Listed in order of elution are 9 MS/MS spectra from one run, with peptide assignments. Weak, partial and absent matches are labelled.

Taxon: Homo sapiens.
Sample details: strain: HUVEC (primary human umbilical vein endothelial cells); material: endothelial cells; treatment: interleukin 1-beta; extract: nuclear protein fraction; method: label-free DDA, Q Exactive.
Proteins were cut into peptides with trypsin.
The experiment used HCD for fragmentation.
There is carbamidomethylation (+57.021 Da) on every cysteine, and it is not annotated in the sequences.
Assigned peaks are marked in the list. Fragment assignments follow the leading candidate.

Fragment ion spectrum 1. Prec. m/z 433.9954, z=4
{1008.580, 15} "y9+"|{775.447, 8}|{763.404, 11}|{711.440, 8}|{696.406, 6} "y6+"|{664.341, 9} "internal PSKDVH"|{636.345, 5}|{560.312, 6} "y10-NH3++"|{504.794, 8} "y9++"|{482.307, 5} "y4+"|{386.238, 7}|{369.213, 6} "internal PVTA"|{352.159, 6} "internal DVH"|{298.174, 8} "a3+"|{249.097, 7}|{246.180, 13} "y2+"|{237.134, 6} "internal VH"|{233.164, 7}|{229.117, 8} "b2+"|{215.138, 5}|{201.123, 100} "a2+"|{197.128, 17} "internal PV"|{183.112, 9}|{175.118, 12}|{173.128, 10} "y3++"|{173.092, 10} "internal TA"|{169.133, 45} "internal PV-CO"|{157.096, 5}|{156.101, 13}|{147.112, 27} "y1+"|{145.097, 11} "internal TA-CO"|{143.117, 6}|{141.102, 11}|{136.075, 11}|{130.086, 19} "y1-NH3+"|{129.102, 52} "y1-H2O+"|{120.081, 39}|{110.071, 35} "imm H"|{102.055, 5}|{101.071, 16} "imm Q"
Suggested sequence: DIPVTAQPSKDVHVVK (fairly high)
Protein match: TP53-binding protein 1 (TP53BP1, Q12888)
Position in protein: 235-250
Neutral mass: 1731.952 Da

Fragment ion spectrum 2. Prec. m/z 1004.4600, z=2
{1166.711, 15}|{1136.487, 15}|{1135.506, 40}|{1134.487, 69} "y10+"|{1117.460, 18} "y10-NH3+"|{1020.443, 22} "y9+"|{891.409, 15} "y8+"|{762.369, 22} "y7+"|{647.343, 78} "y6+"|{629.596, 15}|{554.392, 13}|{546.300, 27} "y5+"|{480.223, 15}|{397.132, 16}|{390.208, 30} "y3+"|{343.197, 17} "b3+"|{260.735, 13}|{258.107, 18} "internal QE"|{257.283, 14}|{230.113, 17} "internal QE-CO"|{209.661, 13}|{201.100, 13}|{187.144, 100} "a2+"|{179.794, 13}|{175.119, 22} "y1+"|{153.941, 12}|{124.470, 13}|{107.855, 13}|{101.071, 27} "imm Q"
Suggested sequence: TIQESSN[Deamidated]LNEEDTGVTNR (medium) or TIQESSNLNEEDTGVTNR at M+1 (very low)
Protein match: Rho GTPase-activating protein 21 (ARHGAP21, Q5T5U3)
Position in protein: 1034-1051
Neutral mass: 2006.905 Da

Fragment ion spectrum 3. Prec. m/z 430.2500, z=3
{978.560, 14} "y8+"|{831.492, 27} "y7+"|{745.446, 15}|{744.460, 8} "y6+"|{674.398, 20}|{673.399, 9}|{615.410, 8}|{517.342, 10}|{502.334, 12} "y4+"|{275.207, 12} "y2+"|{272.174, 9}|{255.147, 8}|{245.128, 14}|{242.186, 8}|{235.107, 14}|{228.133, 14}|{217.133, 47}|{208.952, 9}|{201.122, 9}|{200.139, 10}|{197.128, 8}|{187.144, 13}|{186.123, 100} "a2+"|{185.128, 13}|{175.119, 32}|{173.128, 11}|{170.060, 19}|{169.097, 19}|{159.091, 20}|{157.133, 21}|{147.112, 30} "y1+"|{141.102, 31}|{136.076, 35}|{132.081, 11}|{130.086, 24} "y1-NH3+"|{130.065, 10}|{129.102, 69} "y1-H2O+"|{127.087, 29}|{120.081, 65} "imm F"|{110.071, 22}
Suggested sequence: NVPFSELNLKK (fairly high)
Protein match: Zinc finger protein 638 (ZNF638, Q14966)
Position in protein: 1571-1581
Neutral mass: 1287.728 Da

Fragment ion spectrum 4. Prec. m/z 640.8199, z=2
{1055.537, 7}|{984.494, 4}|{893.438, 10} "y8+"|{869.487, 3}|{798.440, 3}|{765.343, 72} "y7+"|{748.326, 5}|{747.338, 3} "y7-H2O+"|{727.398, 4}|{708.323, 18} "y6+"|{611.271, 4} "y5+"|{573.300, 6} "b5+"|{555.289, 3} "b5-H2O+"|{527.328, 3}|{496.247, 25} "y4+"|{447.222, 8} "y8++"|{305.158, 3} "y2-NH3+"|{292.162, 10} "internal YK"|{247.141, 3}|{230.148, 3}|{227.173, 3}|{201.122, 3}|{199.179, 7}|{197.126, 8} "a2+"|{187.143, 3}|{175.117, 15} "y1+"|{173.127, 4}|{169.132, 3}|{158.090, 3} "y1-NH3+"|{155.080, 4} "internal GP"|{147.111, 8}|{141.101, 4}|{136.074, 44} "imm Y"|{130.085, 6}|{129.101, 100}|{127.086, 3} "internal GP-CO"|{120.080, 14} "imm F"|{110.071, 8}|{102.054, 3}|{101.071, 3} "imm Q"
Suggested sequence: [Gln->pyro-Glu]-QIYKGPDSSFR (high)
Protein match: Fibronectin type-III domain-containing protein 3A (FNDC3A, Q9Y2H6)
Position in protein: 1094-1104
Neutral mass: 1279.625 Da

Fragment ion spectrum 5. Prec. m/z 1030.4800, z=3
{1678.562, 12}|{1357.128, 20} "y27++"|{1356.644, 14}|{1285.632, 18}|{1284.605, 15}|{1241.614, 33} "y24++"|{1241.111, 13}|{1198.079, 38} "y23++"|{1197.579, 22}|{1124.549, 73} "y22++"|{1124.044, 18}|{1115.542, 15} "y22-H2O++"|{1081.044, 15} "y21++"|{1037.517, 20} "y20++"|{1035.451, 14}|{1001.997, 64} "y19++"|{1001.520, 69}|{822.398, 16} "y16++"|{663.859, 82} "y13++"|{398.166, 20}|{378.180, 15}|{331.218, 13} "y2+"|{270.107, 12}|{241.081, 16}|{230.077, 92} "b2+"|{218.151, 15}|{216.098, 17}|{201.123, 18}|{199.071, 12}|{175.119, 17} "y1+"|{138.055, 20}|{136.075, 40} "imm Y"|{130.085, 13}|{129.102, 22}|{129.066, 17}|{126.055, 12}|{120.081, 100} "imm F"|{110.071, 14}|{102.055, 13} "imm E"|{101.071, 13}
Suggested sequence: DNFGSSSFSSAPYVSN[Deamidated]DGLGSSSAPPLERR (fairly high)
Protein match: Cyclin-dependent kinase 13 (CDK13, Q14004)
Position in protein: 1337-1366
Neutral mass: 3088.418 Da

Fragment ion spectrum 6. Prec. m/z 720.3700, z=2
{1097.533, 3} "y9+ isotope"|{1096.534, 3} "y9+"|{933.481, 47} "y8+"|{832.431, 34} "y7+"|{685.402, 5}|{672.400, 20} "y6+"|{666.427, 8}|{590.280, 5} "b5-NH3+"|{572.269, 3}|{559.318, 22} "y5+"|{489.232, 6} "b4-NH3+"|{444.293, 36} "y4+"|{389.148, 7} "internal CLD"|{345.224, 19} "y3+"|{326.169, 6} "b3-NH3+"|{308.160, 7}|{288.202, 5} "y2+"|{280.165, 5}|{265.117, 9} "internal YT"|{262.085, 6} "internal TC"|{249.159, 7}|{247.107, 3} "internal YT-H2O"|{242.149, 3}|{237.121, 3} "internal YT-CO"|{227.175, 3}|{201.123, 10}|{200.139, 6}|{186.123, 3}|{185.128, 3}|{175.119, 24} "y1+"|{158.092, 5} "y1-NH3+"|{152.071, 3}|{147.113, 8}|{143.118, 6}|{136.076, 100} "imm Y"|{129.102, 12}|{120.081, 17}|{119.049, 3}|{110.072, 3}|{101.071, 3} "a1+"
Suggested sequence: QTLYTCLDVGLR at M+1 (medium) or Q[Deamidated]TLYTCLDVGLR (very low)
Protein match: Valine--tRNA ligase (VARS1, P26640)
Position in protein: 1047-1058
Neutral mass: 1438.725 Da (M+1 peak)

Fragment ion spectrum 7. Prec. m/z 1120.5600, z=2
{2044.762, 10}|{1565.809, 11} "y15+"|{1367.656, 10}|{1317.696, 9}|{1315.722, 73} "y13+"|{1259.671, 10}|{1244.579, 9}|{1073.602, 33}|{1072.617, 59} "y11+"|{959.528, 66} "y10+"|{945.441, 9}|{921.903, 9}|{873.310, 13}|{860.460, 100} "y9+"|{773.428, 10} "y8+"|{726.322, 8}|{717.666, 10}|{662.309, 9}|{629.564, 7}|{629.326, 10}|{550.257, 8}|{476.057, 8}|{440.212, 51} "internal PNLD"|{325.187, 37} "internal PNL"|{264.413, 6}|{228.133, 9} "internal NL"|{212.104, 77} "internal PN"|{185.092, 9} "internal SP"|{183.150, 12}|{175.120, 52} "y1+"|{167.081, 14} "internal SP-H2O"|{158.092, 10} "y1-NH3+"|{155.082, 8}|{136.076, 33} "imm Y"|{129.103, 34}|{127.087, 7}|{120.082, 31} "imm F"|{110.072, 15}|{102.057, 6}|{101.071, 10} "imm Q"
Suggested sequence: FSPNLDSYGWLVSGGQSGLVR at M+1 (medium) or FSPN[Deamidated]LDSYGWLVSGGQSGLVR (very low)
Protein match: General transcription factor 3C polypeptide 2 (GTF3C2, Q8WUA4)
Position in protein: 842-862
Neutral mass: 2239.105 Da (M+1 peak)

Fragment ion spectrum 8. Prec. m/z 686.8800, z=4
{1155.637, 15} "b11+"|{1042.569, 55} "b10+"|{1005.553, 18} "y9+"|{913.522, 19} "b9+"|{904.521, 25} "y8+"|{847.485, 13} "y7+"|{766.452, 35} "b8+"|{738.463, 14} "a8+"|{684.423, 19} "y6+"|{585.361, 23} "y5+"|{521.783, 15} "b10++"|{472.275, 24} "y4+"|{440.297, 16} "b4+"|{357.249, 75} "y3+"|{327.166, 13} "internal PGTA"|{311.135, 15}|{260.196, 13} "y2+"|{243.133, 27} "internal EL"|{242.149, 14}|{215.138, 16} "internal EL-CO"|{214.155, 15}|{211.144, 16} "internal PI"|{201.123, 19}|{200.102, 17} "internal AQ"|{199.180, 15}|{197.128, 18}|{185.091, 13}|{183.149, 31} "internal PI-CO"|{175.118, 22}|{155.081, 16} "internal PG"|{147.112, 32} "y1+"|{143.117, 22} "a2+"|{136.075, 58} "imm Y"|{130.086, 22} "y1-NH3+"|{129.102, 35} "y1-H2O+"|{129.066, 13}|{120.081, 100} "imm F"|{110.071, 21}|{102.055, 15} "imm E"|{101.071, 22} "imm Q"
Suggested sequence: GIIRPGTAFELLEAQAATGYVIDPIK at M+1 (medium) or GIIRPGTAFELLEAQ[Deamidated]AATGYVIDPIK (very low)
Protein match: Plectin (PLEC, Q15149)
Position in protein: 4093-4118
Neutral mass: 2743.491 Da (M+1 peak)

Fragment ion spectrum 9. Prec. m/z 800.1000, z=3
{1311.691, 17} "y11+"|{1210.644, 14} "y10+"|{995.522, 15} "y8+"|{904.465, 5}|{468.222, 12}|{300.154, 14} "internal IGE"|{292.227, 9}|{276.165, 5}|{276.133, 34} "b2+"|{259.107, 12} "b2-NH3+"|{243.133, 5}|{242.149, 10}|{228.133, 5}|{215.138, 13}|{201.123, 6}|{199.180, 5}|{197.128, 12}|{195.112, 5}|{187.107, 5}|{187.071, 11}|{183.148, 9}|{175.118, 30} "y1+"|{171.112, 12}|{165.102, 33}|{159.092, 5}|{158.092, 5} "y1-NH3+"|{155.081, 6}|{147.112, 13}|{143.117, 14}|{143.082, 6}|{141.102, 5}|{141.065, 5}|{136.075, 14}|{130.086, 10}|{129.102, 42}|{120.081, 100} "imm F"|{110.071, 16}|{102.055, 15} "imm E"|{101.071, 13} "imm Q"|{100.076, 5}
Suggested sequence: FQIGELANTLTSKFEFLGINR (fairly high)
Protein match: Formin-binding protein 4 (FNBP4, Q8N3X1)
Position in protein: 528-548
Neutral mass: 2397.278 Da